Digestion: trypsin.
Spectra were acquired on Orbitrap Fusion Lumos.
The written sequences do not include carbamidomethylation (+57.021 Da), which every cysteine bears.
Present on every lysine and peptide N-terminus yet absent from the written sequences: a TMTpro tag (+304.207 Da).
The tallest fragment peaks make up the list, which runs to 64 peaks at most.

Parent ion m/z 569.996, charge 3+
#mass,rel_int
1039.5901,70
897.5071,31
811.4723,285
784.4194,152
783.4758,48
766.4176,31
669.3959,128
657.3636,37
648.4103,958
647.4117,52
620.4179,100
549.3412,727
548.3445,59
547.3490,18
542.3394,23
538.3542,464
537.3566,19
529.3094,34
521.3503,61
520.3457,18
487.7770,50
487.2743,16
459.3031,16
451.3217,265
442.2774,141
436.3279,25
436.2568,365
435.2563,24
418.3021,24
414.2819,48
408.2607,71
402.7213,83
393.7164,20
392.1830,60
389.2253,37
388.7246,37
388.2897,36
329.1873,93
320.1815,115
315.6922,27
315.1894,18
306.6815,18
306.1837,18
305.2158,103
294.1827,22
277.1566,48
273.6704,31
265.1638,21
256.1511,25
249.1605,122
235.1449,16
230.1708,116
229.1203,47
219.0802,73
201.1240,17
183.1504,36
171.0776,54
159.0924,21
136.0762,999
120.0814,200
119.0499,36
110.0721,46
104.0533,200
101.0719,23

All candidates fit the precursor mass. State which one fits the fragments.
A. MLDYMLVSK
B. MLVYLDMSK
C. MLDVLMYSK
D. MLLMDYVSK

B, namely MLVYLDMSK. The counts of b and y ions that match are 4 for A, 10 for B, 4 for C and 4 for D.

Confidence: secure, 99%
Interpreted peaks:
y1: 451.3217
y2: 538.3542
y3: 669.3959
y4: 784.4194
y5: 897.5071
b1: 436.2568
b2: 549.3412
b3: 648.4103
b4: 811.4723
b6: 1039.5901
y2-H2O: 520.3457
y4-H2O: 766.4176
a1: 408.2607
a2: 521.3503
a3: 620.4179
a4: 783.4758
internal LD-CO: 201.1240
internal MS: 219.0802
internal LD: 229.1203
internal YL-CO: 249.1605
internal YL: 277.1566
internal YLD: 392.1830
imm(M): 104.0533
imm(Y): 136.0762
whole tag: 305.2158